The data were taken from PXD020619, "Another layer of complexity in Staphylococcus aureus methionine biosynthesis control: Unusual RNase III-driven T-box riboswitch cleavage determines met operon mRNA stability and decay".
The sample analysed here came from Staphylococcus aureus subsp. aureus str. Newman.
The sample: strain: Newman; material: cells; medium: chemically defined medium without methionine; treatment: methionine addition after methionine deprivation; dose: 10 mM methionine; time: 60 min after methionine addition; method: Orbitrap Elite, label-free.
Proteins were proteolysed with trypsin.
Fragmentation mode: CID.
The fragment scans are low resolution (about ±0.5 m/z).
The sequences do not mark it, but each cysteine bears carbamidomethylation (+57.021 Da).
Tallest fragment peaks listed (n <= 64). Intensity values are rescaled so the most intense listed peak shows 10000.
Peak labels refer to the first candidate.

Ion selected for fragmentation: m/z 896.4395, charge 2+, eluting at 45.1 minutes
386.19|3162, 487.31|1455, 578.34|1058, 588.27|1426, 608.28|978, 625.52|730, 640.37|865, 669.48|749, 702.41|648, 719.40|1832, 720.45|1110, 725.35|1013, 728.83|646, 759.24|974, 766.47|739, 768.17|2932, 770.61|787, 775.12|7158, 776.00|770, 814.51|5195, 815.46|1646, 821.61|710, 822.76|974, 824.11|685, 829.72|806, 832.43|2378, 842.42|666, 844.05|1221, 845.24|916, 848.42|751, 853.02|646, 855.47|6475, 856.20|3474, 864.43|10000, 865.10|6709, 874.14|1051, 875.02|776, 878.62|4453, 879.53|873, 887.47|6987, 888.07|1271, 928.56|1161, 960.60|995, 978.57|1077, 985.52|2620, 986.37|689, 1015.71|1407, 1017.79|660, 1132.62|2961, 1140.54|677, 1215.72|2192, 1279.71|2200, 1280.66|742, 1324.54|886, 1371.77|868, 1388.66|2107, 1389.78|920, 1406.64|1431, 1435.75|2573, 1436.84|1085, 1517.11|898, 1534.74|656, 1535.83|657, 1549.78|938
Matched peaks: 386.19 y4 | 487.31 y5 +T | 588.27 y6 +T | 814.51 y8 +PE | 928.56 y9 +N | 985.52 y10 +G | 1132.62 y11 +F | 1279.71 y12 +M[+15.9949] | 640.37 y12(2+) | 1435.75 y14 +GV | 1534.74 y15 +V | 768.17 y15(2+) | 864.43 b8 | 978.57 b9 +N | 1406.64 b13 | 960.60 b9-H2O | 1388.66 b13-H2O | 887.47 parent-H2O(2+) | 815.46 y8 iso1 | 986.37 y10 iso1 | 1280.66 y12 iso1 | 1389.78 b13-H2O iso1 | 1436.84 y14 iso1 | 1535.83 y15 iso1
Call: EKVGVM[+15.9949]FGNPETTPGGR 0.99
Monoisotopic mass: 1790.8621 Da | Explained intensity: 47% | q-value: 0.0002